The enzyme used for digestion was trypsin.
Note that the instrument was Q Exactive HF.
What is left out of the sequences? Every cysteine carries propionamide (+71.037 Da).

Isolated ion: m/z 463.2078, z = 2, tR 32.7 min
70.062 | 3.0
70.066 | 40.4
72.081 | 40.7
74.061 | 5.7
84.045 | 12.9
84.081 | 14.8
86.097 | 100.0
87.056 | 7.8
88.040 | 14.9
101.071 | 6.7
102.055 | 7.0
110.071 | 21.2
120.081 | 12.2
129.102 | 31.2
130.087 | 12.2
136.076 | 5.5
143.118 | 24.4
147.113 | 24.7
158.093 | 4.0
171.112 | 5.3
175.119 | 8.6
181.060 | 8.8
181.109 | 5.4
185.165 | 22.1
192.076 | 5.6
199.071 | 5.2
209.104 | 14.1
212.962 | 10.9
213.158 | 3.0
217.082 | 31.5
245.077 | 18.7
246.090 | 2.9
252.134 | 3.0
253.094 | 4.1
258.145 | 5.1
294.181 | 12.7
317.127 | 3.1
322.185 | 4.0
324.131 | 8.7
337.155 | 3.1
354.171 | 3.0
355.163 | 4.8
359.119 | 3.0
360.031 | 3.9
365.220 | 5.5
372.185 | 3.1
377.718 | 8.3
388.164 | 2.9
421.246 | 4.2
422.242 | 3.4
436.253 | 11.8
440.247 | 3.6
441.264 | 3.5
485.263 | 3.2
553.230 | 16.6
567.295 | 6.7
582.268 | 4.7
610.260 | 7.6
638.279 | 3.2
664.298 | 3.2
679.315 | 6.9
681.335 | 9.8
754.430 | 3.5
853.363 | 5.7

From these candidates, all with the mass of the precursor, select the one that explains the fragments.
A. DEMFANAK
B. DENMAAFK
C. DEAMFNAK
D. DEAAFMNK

Pick B, DENMAAFK.

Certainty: very high, 99%
Fragment assignments: 147.113 is y1, 294.181 is y2, 365.220 is y3, 436.253 is y4, 567.295 is y5, 681.335 is y6, 245.077 is b2, 359.119 is b3, 129.102 is y1-H2O, 130.087 is y1-NH3, 88.040 is a1, 217.082 is a2, 317.127 is int. NMA, 388.164 is int. NMAA, 84.045 is imm. E-H2O, 84.081 is imm. K-NH3, 87.056 is imm. N, 102.055 is imm. E, 120.081 is imm. F